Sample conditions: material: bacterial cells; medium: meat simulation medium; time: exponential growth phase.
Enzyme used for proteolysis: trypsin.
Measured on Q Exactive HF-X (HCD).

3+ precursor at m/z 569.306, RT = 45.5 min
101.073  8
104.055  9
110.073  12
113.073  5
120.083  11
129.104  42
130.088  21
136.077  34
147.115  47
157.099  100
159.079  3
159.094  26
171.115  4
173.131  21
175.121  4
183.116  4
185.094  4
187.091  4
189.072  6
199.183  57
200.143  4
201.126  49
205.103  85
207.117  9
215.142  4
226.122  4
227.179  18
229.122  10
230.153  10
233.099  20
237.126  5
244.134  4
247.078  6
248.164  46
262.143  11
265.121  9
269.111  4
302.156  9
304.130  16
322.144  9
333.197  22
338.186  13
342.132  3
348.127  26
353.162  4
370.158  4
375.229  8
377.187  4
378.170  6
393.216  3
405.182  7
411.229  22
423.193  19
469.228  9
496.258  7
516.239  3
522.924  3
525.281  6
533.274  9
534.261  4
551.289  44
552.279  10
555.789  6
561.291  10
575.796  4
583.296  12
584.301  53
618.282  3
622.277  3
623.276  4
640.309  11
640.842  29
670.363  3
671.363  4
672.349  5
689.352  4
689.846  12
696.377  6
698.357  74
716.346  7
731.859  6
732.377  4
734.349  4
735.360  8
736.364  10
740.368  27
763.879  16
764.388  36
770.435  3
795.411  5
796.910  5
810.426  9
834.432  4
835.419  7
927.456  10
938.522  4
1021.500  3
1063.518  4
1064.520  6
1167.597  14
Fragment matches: [(147.115, "y1 +K"), (262.143, "y2 +D"), (375.229, "y3 +L"), (764.388, "y6 +PYE"), (927.456, "y7 +Y"), (1064.520, "y8 +H"), (640.309, "y10^2+ +TN"), (689.846, "y11^2+ +V"), (740.368, "y12^2+ +T"), (796.910, "y13^2+ +L"), (227.179, "b2 +LL"), (129.104, "y1-H2O"), (130.088, "y1-NH3"), (244.134, "y2-H2O"), (731.859, "y12-NH3^2+"), (199.183, "a2"), (353.162, "int. TNH"), (618.282, "int. PYELD"), (110.073, "imm H"), (136.077, "imm Y")]
Peptide matches:
1. LLTVTNHYPYELDK, probability 99%
Mods: none; Chemical formula: C79H120N18O24; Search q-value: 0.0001; Neutral mass: 1704.896 Da; Order not fixed by the main ion series: T5-N6, P9-E11